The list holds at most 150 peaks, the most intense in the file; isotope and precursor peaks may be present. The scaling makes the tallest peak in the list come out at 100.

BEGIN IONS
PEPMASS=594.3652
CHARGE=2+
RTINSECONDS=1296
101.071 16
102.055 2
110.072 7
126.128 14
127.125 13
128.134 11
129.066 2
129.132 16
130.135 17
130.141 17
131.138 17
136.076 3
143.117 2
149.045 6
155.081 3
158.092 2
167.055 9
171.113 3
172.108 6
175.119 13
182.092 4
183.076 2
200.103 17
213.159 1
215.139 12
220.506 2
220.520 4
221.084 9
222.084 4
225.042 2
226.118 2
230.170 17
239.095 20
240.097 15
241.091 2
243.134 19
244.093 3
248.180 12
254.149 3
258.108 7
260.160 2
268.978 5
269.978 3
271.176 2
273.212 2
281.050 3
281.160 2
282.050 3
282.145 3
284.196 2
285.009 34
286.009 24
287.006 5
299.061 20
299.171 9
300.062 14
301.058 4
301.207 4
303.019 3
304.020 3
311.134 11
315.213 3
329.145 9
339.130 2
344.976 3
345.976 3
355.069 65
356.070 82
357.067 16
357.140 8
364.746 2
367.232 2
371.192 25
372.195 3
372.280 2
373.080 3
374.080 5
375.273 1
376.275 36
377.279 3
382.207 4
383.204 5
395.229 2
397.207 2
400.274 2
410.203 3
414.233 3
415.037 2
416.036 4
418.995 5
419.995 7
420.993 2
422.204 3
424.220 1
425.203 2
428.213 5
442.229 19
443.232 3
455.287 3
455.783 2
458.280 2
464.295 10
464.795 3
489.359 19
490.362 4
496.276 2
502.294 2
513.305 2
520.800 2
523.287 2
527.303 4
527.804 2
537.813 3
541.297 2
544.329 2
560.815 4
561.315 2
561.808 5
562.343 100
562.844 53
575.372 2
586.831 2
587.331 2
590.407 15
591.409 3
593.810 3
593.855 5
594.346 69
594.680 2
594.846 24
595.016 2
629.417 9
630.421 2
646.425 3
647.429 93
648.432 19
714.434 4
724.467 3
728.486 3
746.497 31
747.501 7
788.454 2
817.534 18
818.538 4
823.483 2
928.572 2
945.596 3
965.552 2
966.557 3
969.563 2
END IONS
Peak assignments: 376.28 = y1 | 489.36 = y2 | 590.41 = y3 | 647.43 = y4 | 746.50 = y5 | 817.53 = y6 | 945.60 = y7 | 243.13 = b2 | 371.19 = b3 | 442.23 = b4 | 541.30 = b5 | 629.42 = y4-H2O | 315.21 = y4-H2O 2+ | 728.49 = y5-H2O | 364.75 = y5-H2O 2+ | 928.57 = y7-NH3 | 464.30 = y7-H2O 2+ | 424.22 = b4-H2O | 425.20 = b4-NH3 | 523.29 = b5-H2O | 215.14 = a2 | 414.23 = a4 | 513.31 = a5 | 299.17 = int(QAV) | 311.13 = int(EQA-H2O) | 329.15 = int(EQA) | 428.21 = int(EQAV) | 101.07 = imm(Q) | 102.06 = imm(E) | 230.17 = whole tag | 126.13 = tag reporter | 127.13 = tag reporter | 128.13 = tag reporter | 129.13 = tag reporter | 130.14 = tag reporter | 130.14 = tag reporter | 131.14 = tag reporter | 372.20 = b3 M+1 | 377.28 = y1 M+1 | 443.23 = b4 M+1 | 464.80 = y7-H2O 2+ M+1 | 490.36 = y2 M+1 | 591.41 = y3 M+1 | 630.42 = y4-H2O M+1 | 648.43 = y4 M+1 | 747.50 = y5 M+1 | 818.54 = y6 M+1
Peptide matches:
#1 IEQAVGTLK[TMT6plex], very high, 99%
Elemental formula: C50[13C]4H95N12[15N]O16
Intensity explained: 40%
Cleavages seen: 7 of 8
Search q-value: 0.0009
Stretches of unproven order: I1-E2

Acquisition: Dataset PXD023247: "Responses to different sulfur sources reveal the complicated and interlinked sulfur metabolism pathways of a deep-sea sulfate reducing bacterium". The sample derives from Oceanidesulfovibrio marinus. Conditions of this sample: run type: fraction series; strain: CS1; material: cells. Proteins were digested with trypsin. Instrument used: Q Exactive Plus. Fragmentation used: HCD.